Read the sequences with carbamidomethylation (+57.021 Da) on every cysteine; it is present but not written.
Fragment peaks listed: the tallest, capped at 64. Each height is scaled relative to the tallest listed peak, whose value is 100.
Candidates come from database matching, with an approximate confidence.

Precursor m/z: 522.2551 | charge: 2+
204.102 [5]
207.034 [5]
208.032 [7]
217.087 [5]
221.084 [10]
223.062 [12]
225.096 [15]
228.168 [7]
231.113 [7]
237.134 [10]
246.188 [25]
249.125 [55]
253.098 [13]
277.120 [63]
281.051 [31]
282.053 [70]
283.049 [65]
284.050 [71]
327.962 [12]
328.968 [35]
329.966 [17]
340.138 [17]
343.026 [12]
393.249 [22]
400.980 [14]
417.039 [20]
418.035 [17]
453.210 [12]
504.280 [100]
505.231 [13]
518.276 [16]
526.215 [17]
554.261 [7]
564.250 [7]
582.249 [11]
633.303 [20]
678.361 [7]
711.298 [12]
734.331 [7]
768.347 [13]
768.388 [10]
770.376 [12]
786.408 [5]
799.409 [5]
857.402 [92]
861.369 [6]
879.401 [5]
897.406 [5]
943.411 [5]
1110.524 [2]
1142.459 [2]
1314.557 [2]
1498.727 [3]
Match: SVSHDIEEK (prob. 99%)
Calculated mass: 1042.4931 Da | Precursor error: +2.4 ppm | Matched intensity: 17% | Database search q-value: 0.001 | Precursor neutral mass: 1042.496 Da
What each peak is:
y7: 857.402
y5: 633.303
b5: 526.215
y4: 518.276
b7: 768.347
y6: 770.376
b8-H2O: 879.401
b8: 897.406

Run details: Organism(s): Oncorhynchus mykiss. Posterior intestinal mucosa scraped, pooled from 3 fish, lysed in urea/thiourea/CHAPS buffer, FASP digestion with trypsin/Lys-C, iRT peptides spiked; microflow C18 LC on TripleTOF 5600+, information-dependent acquisition (Top-40) for library, SWATH for quantification. Recorded for this sample: material: posterior intestinal mucosa; treatment: Yersinia ruckeri biotype 1 (CSF007-82) bath exposure; time: 3 days post exposure; extract: FASP tryptic digest. The digestion used trypsin. Instrument for these spectra: TripleTOF 5600.